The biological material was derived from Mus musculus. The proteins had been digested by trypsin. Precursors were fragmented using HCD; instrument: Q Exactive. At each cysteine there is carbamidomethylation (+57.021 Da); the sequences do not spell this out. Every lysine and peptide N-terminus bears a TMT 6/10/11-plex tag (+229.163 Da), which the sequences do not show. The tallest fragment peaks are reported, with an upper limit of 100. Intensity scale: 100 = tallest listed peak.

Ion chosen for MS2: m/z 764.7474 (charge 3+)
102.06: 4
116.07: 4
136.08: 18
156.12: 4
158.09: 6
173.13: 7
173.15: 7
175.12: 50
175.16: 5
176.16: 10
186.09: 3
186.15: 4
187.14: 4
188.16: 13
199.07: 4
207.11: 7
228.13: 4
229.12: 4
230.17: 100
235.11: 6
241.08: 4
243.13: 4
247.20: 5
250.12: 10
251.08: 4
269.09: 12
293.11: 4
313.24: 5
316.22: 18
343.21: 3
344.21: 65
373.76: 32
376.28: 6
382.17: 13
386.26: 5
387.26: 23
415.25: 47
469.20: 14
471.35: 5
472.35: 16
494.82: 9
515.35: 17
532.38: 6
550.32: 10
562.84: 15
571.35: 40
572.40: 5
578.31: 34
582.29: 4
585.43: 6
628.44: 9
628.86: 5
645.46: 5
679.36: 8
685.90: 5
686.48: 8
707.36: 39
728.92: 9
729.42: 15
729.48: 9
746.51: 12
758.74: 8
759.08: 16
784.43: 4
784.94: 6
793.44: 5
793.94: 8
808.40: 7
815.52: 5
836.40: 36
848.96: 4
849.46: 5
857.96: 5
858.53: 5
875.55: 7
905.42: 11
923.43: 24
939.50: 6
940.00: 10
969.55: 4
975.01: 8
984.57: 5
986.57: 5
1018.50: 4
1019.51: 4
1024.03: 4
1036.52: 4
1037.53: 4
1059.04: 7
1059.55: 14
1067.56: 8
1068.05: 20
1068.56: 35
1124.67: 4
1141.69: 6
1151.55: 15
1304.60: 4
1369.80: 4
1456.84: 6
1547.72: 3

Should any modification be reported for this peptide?
Yes. The peptide carries the following: oxidation on H9.

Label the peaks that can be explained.
175.12,y1
532.38,y2
645.46,y3
746.51,y4
373.76,y4²⁺
875.55,y5
494.82,y6²⁺
1141.69,y7
571.35,y7²⁺
628.86,y8²⁺
1369.80,y9
1456.84,y10
728.92,y10²⁺
793.44,y11²⁺
857.96,y12²⁺
939.50,y13²⁺
975.01,y14²⁺
344.21,b1
415.25,b2
578.31,b3
707.36,b4
836.40,b5
923.43,b6
1036.52,b7
1151.55,b8
1304.60,b9
158.09,y1-NH3
515.35,y2-NH3
628.44,y3-NH3
729.48,y4-NH3
858.53,y5-NH3
1124.67,y7-NH3
562.84,y7-NH3²⁺
784.43,y11-H2O²⁺
848.96,y12-H2O²⁺
905.42,b6-H2O
1018.50,b7-H2O
316.22,a1
387.26,a2
550.32,a3
679.36,a4
808.40,a5
758.74,parent-H2O³⁺
759.08,parent-NH3³⁺
207.11,int. AY-CO
229.12,int. LD
235.11,int. AY
243.13,int. LE
269.09,int. DH[+15.9949]
293.11,int. YE
382.17,int. LDH[+15.9949]
469.20,int. SLDH[+15.9949]
471.35,int. LK
572.40,int. TLK
102.06,immonium E
136.08,immonium Y
230.17,intact tag
729.42,y10²⁺ iso1
784.94,y11-H2O²⁺ iso1
793.94,y11²⁺ iso1
849.46,y12-H2O²⁺ iso1
940.00,y13²⁺ iso1
1019.51,b7-H2O iso1
1037.53,b7 iso1

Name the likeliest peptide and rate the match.
1) NAYEESLDH[+15.9949]LETLKR (90%)